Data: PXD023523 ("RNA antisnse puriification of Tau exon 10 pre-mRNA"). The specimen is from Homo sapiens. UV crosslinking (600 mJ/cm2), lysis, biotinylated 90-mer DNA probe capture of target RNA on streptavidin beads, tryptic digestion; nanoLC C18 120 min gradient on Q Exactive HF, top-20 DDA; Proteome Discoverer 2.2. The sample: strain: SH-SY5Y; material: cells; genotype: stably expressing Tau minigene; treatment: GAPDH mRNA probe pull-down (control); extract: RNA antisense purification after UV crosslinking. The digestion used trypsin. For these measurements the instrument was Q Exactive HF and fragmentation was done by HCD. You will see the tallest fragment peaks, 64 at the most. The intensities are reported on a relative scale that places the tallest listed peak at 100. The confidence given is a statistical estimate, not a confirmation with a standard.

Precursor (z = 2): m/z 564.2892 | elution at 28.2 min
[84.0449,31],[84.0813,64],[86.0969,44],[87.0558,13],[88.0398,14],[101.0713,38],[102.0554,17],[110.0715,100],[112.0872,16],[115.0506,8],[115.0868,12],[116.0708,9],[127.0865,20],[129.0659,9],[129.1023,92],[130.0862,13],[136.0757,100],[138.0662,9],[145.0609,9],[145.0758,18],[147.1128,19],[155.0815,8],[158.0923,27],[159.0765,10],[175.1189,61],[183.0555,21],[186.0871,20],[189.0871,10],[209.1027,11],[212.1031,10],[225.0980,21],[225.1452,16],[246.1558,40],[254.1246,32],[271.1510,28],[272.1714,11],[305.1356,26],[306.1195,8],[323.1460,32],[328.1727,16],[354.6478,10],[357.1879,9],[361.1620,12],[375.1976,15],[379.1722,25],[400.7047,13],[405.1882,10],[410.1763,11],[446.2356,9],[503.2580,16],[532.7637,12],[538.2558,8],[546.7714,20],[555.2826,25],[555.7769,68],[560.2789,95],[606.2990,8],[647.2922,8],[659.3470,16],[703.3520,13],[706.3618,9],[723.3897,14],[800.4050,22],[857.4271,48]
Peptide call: NRGPPPSW(kyn)GR
Confidence: 90%
Other contenders: none
Elemental formula: C48H74N18O14
Monoisotopic mass: 1126.5632 Da
Mass error: +0.6 ppm
Matched intensity: 26%
Bond coverage: 6 of 9
Protein match: Serine/arginine-rich splicing factor 3 (SRSF3, P84103)
Location: 89-98
Stretches of unproven order: N1-R2, P6-S7, W8-G9
Identified fragments: y(1) (175.1189) | y(5) (606.2990) | y(6) (703.3520) | y(7) (800.4050) | y(7) 2+ (400.7047) | y(8) (857.4271) | b(2) (271.1510) | b(3) (328.1727) | b(7) (706.3618) | y(1)-NH3 (158.0923) | y(3)-NH3 (405.1882) | b(2)-NH3 (254.1246) | a(1) (87.0558) | precursor-H2O 2+ (555.2826) | precursor-NH3 2+ (555.7769) | imm(R-NH3) (112.0872)